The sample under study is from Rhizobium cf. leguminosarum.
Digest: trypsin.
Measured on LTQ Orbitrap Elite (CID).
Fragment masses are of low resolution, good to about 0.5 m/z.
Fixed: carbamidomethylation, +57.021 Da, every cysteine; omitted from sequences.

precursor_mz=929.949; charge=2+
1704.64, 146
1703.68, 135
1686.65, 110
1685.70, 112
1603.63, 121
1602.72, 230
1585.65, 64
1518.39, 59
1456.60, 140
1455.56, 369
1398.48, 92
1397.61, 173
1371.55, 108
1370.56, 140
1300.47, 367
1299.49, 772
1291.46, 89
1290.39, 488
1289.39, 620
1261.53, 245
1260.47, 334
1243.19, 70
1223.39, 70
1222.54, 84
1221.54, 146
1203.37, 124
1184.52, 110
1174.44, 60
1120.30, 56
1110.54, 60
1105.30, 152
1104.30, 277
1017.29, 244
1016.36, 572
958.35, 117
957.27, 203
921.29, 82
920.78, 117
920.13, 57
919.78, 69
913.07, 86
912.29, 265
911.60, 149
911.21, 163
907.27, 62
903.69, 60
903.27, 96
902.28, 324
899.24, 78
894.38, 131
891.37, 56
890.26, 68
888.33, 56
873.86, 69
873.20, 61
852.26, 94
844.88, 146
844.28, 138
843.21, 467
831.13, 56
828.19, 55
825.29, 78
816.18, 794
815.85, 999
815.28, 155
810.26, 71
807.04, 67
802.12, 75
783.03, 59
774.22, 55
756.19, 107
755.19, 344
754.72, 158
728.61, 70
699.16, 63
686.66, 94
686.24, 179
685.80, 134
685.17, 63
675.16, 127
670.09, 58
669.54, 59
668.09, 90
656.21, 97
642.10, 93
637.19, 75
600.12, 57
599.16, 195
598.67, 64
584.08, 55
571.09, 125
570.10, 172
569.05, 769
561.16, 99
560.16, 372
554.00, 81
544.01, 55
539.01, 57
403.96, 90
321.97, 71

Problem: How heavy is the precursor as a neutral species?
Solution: In daltons, 1857.883, from (m/z − 1.00728) × 2.

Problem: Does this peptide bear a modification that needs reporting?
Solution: No modifications to list.

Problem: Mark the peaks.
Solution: y(3) at 403.96, y(5) at 560.16, y(5) isotope at 561.16, b(5) at 599.16, b(5) isotope at 600.12, b(6) at 656.21, y(6) at 675.16, y(13)^2 at 699.16, b(7) at 755.19, b(7) isotope at 756.19, y(8)-H2O at 825.29, y(8) at 843.21, y(8) isotope at 844.28, y(15)^2 at 844.88, b(16)^2 at 852.26, y(16)^2 at 873.20, b(8) at 902.28, b(8) isotope at 903.27, prec-H2O^2 at 920.78, y(9) at 957.27, y(9) isotope at 958.35, b(9) at 1016.36, b(9) isotope at 1017.29, y(10) at 1104.30, y(10) isotope at 1105.30, b(11) at 1184.52, y(11) at 1203.37, y(12) at 1260.47, y(12) isotope at 1261.53, b(12) at 1299.49, b(12) isotope at 1300.47, y(13) at 1397.61, y(13) isotope at 1398.48, b(14) at 1455.56, b(14) isotope at 1456.60, b(15)-NH3 at 1585.65, b(15) at 1602.72, b(15) isotope at 1603.63, b(16)-H2O at 1685.70, b(16) at 1703.68, b(16) isotope at 1704.64

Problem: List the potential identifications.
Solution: {"LGYQHGVFNPADGVFTH": "99%"}